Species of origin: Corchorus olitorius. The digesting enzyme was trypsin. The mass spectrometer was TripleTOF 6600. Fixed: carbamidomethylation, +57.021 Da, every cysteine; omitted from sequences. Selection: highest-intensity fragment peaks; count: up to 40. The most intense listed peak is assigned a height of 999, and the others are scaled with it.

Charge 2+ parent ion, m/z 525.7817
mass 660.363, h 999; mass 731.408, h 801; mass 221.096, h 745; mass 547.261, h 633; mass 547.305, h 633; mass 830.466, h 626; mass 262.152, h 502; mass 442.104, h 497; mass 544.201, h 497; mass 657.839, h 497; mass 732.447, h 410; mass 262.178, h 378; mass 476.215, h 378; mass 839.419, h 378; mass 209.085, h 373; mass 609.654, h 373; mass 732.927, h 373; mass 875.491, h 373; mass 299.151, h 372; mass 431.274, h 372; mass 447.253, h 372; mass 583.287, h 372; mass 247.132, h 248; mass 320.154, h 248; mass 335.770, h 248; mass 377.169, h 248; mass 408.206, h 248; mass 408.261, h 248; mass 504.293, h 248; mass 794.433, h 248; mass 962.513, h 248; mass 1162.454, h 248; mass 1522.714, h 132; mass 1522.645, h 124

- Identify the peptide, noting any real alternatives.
  GYVAIAVDSR
Confidence: almost certain, 99%

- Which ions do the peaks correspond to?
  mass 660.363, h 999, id y6; mass 731.408, h 801, id y7; mass 221.096, h 745, id b2; mass 547.261, h 633, id ?; mass 547.305, h 633, id ?; mass 830.466, h 626, id y8; mass 262.152, h 502, id y2; mass 442.104, h 497, id ?; mass 544.201, h 497, id ?; mass 657.839, h 497, id ?; mass 732.447, h 410, id ?; mass 262.178, h 378, id ?; mass 476.215, h 378, id ?; mass 839.419, h 378, id ?; mass 209.085, h 373, id ?; mass 609.654, h 373, id ?; mass 732.927, h 373, id ?; mass 875.491, h 373, id ?; mass 299.151, h 372, id ?; mass 431.274, h 372, id ?; mass 447.253, h 372, id int. YVAI; mass 583.287, h 372, id ?; mass 247.132, h 248, id ?; mass 320.154, h 248, id b3; mass 335.770, h 248, id ?; mass 377.169, h 248, id y3; mass 408.206, h 248, id ?; mass 408.261, h 248, id ?; mass 504.293, h 248, id b5; mass 794.433, h 248, id ?; mass 962.513, h 248, id ?; mass 1162.454, h 248, id ?; mass 1522.714, h 132, id ?; mass 1522.645, h 124, id ?

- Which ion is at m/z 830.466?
  The signal at m/z 830.466 corresponds to y8, namely the last 8 residues (VAIAVDSR), charge 1+.